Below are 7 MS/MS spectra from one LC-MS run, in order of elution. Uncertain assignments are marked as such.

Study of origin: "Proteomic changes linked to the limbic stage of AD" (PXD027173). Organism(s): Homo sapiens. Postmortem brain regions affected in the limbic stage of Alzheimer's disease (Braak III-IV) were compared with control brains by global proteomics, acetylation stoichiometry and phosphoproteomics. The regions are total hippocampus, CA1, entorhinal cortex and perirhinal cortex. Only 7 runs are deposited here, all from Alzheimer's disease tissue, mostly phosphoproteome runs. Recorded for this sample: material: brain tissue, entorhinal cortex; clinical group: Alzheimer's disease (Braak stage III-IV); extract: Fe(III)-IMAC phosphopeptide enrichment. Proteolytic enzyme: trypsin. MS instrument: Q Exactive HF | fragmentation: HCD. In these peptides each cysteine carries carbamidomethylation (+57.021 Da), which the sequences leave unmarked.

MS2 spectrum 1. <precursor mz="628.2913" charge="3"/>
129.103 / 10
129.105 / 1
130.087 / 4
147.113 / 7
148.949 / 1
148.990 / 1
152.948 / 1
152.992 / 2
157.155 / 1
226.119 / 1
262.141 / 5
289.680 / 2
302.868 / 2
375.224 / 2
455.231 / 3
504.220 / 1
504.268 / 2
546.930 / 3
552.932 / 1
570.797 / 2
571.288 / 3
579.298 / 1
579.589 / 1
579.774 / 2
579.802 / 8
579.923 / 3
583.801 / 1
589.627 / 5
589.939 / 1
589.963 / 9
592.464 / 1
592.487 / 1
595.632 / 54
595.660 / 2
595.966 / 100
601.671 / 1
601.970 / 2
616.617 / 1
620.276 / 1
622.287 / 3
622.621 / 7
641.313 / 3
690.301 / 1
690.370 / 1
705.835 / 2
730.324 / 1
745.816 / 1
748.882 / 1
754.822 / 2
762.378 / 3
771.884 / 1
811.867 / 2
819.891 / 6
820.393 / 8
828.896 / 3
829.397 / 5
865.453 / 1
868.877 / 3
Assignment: VRRPS[Phospho]ESDKEDELDK (strong); VRRPSES[Phospho]DKEDELDK (very weak)
Mods: phosphorylation on S5; Calculated mass: 1881.8470 Da; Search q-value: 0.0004; Protein's organism: Homo sapiens
Identified fragments for the first candidate:
precursor-H3PO4 3+ iso1: 595.966
precursor-H3PO4 3+: 595.632
y1-H2O: 129.103
b14-H3PO4 2+ iso1: 820.393
y1: 147.113
precursor-NH3 3+: 622.621
b14-H3PO4 2+: 819.891
y2: 262.141
y1-NH3: 130.087
precursor-H2O 3+: 622.287
b11-H3PO4 2+: 641.313
b8-H3PO4 2+: 455.231
b13-H3PO4 2+: 762.378
b14 2+: 868.877
b12-H3PO4 2+: 705.835
b12 2+: 754.822
y4: 504.268
y3: 375.224
b5-H3PO4 2+: 289.680
b10-H3PO4 2+: 583.801
b8 2+: 504.220
b11 2+: 690.301
b12-H2O 2+: 745.816
y6-H2O: 730.324

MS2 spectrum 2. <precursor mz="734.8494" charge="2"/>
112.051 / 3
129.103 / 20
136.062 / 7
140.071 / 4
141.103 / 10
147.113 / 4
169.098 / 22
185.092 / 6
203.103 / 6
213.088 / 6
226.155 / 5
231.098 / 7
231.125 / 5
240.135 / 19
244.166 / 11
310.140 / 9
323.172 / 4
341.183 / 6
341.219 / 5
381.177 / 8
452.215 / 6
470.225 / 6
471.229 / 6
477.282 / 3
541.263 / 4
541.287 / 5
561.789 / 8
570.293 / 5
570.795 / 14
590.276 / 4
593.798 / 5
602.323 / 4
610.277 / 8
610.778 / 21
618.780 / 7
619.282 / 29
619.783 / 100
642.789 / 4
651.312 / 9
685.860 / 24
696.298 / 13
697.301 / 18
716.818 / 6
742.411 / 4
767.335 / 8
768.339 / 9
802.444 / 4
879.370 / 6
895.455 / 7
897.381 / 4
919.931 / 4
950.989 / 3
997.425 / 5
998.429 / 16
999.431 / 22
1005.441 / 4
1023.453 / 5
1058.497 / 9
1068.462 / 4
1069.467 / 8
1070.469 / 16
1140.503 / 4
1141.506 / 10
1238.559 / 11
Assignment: ALKSCS[Phospho]PELQQK (weak); ALKS[Phospho]CSPELQQK (very weak)
Identified fragments for the first candidate:
precursor-H3PO4 2+: 685.860
y1-H2O: 129.103
y9-H3PO4: 1058.497
y10-H3PO4 2+: 593.798
y1: 147.113
y10 2+: 642.789
y6: 742.411

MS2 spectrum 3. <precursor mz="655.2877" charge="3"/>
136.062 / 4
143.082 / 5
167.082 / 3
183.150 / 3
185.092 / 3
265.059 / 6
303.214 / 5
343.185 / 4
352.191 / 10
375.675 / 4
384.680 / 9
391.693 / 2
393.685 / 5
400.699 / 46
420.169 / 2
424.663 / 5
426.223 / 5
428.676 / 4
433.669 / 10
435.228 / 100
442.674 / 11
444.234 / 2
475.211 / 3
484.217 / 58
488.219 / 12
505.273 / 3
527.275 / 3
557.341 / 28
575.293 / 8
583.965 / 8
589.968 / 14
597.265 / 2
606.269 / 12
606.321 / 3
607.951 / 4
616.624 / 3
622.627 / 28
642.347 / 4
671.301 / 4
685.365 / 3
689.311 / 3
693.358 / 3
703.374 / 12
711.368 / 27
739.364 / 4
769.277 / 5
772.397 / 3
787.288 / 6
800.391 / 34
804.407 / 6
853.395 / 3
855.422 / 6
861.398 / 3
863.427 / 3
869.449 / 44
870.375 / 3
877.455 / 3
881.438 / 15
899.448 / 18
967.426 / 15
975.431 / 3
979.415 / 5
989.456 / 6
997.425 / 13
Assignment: T[Phospho]SSKESSPIPS[Phospho]PTSDRK (weak); TSSKESS[Phospho]PIPS[Phospho]PTSDRK (very weak); TS[Phospho]SKESSPIPS[Phospho]PTSDRK (very weak); TSS[Phospho]KESSPIPS[Phospho]PTSDRK (very weak)
Protein's organism: Homo sapiens
Identified fragments for the first candidate:
y8-H3PO4 2+: 435.228
y8 2+: 484.217
y8-H3PO4: 869.449
precursor-H3PO4 3+: 622.627
b9-H3PO4: 899.448
y8: 967.426
b9: 997.425
y6: 703.374
b8 2+: 442.674
y6 2+: 352.191
b8-H2O 2+: 433.669
internal PS[Phospho]: 265.059
b7: 787.288
b8-H3PO4 2+: 393.685
b9-H2O: 979.415
b7-H2O: 769.277
y2: 303.214
y6-H2O 2+: 343.185
y7-H3PO4: 772.397
b7-H3PO4: 689.311
internal SP-H2O: 167.082
y6-H2O: 685.365
y8-H2O 2+: 475.211
y4: 505.273
y5: 606.321
internal SP: 185.092
y7: 870.375

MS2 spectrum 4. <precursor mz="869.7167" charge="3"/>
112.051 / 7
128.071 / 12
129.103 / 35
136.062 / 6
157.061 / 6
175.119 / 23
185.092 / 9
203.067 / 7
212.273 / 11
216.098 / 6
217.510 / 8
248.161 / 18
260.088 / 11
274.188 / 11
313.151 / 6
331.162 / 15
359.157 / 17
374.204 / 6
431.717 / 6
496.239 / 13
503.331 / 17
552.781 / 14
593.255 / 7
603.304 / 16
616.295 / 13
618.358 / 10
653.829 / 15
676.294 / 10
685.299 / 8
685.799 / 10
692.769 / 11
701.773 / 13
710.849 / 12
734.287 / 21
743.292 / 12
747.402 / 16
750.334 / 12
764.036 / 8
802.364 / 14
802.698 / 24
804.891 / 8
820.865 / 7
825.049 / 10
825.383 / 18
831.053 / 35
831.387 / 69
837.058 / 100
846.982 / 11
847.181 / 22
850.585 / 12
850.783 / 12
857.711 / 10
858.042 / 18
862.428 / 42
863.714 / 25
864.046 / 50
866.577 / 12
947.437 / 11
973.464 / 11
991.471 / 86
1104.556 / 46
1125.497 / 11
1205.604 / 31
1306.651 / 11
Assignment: SDGVKES[Phospho]SESTNTTIEDEDTKVR (weak); SDGVKESS[Phospho]ESTNTTIEDEDTKVR (weak)
Protein's organism: Homo sapiens
Identified fragments for the first candidate:
precursor-H3PO4 3+: 837.058
y8: 991.471
precursor-NH3 3+: 864.046
y9: 1104.556
y7: 862.428
y10: 1205.604
precursor-H2O 3+: 863.714
y21 3+ iso1: 802.698
y1: 175.119
b4: 359.157
y4: 503.331
y6: 747.402
y10 2+: 603.304
a4: 331.162
y11 2+: 653.829
y9 2+: 552.781
y21 3+: 802.364
b13 2+: 701.773
y8 2+: 496.239
b6: 616.295
b14-H2O 2+: 743.292
y12 2+: 710.849
b3: 260.088
y11: 1306.651
y17-H3PO4 2+: 947.437
y2: 274.188
y8-H2O: 973.464
b13-H2O 2+: 692.769
y5: 618.358
y14 2+: 804.891
b2: 203.067
y6 2+: 374.204
internal TN: 216.098
y7 2+: 431.717

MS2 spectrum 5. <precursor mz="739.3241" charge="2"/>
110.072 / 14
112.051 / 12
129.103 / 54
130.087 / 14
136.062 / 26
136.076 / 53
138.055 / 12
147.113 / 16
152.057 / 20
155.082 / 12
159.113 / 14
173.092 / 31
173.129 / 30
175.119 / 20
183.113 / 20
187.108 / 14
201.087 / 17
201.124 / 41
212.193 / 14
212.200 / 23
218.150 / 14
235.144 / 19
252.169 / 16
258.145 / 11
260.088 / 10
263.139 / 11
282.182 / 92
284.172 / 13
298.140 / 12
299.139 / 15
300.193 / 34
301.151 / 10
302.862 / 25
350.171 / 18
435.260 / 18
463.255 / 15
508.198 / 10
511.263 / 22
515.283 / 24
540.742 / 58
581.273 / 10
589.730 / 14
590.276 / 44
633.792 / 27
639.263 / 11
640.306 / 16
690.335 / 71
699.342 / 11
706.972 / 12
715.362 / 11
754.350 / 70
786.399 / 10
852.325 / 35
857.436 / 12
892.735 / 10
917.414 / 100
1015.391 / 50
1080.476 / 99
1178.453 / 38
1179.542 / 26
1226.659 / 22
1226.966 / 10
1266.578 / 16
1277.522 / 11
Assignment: ISVYYNEASS[Phospho]HK (weak); ISVYYNEAS[Phospho]SHK (weak)
Protein's organism: Homo sapiens
Identified fragments for the first candidate:
y8-H3PO4: 917.414
y9-H3PO4: 1080.476
b3-H2O: 282.182
precursor-H3PO4 2+: 690.335
y7-H3PO4: 754.350
y9-H3PO4 2+: 540.742
y1-H2O: 129.103
imm Y: 136.076
y8: 1015.391
y10-H3PO4 2+: 590.276
b2: 201.124
y9: 1178.453
y7: 852.325
b3: 300.193
internal EA-CO: 173.092
a2: 173.129
y11-H3PO4 2+: 633.792
y10-H3PO4: 1179.542
y5-H3PO4: 511.263
b2-H2O: 183.113
internal VY-CO: 235.144
internal SVY: 350.171
a4: 435.260
internal EA: 201.087
y1: 147.113
y6-H3PO4: 640.306
y11-H3PO4: 1266.578
b4: 463.255
internal SV: 187.108
imm H: 110.072
y1-NH3: 130.087
y9 2+: 589.730
internal SV-CO: 159.113
y2: 284.172
internal VY: 263.139
y10 2+: 639.263
y10: 1277.522
y8 2+: 508.198

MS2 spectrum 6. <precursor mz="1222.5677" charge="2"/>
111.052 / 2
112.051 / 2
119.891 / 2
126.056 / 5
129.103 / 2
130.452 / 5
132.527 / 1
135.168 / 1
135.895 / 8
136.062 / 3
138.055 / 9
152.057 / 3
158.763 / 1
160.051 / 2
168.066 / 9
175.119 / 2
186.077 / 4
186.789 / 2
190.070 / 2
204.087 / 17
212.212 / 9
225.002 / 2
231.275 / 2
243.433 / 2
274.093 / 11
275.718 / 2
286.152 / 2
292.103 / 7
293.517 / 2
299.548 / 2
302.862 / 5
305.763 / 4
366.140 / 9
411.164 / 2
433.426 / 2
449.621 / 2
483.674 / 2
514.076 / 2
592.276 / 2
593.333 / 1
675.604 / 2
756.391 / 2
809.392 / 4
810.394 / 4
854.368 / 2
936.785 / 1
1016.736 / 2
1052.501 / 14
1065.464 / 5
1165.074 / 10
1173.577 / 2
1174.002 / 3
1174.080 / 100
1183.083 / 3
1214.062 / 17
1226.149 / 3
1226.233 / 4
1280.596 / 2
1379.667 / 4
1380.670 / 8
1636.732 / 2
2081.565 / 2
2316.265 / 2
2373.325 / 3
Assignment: REHASIDAQSGAGVPNPSTSAS[Phospho]PK (moderate)
Identified fragments:
precursor-NH3 2+: 1214.062
y10: 1065.464
b7: 809.392
b14: 1379.667
y1-H2O: 129.103
y8-H3PO4: 756.391
b2: 286.152
y3: 411.164
b13: 1280.596
precursor-H3PO4 2+: 1173.577
y8: 854.368

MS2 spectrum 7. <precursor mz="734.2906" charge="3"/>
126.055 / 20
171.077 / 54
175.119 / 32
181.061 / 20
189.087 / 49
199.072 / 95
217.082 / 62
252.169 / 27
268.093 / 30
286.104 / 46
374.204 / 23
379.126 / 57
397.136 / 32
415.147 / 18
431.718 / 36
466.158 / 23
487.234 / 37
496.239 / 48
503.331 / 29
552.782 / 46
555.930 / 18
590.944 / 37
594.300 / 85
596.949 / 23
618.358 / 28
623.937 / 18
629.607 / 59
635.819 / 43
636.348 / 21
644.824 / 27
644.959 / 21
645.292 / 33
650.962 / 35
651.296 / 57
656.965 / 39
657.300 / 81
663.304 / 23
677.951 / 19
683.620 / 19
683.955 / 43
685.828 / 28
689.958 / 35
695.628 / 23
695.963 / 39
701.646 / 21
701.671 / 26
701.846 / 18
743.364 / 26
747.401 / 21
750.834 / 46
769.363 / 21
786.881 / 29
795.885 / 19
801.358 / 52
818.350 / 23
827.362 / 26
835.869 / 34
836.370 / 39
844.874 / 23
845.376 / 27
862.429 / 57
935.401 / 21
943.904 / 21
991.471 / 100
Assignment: ESS[Phospho]ESTNTT[Phospho]IEDEDTKVR (weak); ES[Phospho]SESTNTT[Phospho]IEDEDTKVR (very weak); ESS[Phospho]ESTNT[Phospho]TIEDEDTKVR (very weak); ES[Phospho]SESTNT[Phospho]TIEDEDTKVR (very weak)
Protein's organism: Homo sapiens
Identified fragments for the first candidate:
y8: 991.471
b2-H2O: 199.072
y10-H3PO4 2+: 594.300
b2: 217.082
y7: 862.429
y13 2+: 801.358
a2: 189.087
y8 2+: 496.239
y12 2+: 750.834
y9 2+: 552.782
b3-H3PO4: 286.104
y14-H2O 2+ iso1: 836.370
y8-H2O 2+: 487.234
y7 2+: 431.718
y14-H2O 2+: 835.869
y1: 175.119
y4: 503.331
y5: 618.358
y14 2+ iso1: 845.376
y4 2+: 252.169
y11-H3PO4 2+: 644.824
y14 2+: 844.874
y6 2+: 374.204
y6: 747.401
y16-H3PO4 2+: 943.904
y14-H3PO4 2+: 795.885
b4-H3PO4: 415.147
y12-H3PO4 2+: 701.846